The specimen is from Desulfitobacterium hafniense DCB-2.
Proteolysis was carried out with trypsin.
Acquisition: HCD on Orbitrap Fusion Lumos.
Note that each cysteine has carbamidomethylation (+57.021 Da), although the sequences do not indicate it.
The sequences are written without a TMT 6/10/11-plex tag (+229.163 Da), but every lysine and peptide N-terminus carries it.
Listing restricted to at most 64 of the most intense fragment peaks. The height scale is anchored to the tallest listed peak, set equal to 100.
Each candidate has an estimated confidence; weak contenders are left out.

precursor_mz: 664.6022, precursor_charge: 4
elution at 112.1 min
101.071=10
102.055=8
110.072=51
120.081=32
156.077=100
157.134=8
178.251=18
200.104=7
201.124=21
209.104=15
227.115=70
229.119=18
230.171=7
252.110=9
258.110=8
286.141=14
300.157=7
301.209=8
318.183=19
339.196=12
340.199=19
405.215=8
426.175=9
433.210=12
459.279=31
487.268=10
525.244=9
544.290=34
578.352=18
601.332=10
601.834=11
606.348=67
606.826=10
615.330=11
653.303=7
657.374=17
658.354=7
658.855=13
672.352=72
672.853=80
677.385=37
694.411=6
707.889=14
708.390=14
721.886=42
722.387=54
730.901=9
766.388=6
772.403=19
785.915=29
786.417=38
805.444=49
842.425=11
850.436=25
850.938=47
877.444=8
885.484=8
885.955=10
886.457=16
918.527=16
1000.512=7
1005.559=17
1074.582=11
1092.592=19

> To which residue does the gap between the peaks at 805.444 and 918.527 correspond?
Taking the difference yields 113.083, in agreement with leucine or isoleucine (L/I), residue mass 113.084.

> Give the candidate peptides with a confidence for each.
ATGFAQLSSHNVQEALDLGFIAH
ID confidence: 99%

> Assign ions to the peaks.
m/z 101.071: immonium Q
m/z 102.055: immonium E
m/z 110.072: immonium H
m/z 120.081: immonium F
m/z 156.077: y1
m/z 200.104: internal AQ
m/z 201.124: internal LS
m/z 209.104: y2-H2O
m/z 227.115: y2
m/z 229.119: internal LD
m/z 230.171: cleaved tag
m/z 252.110: internal HN
m/z 258.110: internal QE
m/z 286.141: internal DLG
m/z 300.157: internal ALD
m/z 301.209: b1
m/z 318.183: internal LGF
m/z 340.199: y3
m/z 426.175: internal SSHN
m/z 433.210: internal DLGF
m/z 459.279: b3
m/z 487.268: y4
m/z 544.290: y5
m/z 578.352: a4
m/z 606.348: b4
m/z 615.330: b10++
m/z 657.374: y6
m/z 672.352: b11++
m/z 672.853: b11++ iso1
m/z 677.385: b5
m/z 721.886: b12++
m/z 722.387: b12++ iso1
m/z 772.403: y7
m/z 785.915: b13++
m/z 786.417: b13++ iso1
m/z 805.444: b6
m/z 850.436: b14++
m/z 850.938: b14++ iso1
m/z 877.444: b15-NH3++
m/z 885.484: y8
m/z 885.955: b15++
m/z 886.457: b15++ iso1
m/z 918.527: b7
m/z 1005.559: b8
m/z 1074.582: b9-H2O
m/z 1092.592: b9

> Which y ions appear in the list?
y1, y2, y3, y4, y5, y6, y7 and y8.

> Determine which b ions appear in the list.
b1, b3, b4, b5, b6, b7, b8, b9, b10, b11, b12, b13, b14 and b15.

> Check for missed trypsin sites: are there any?
The peptide contains none.

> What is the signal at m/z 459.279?
m/z 459.279 is b3: the first 3 residues (ATG), charge 1+.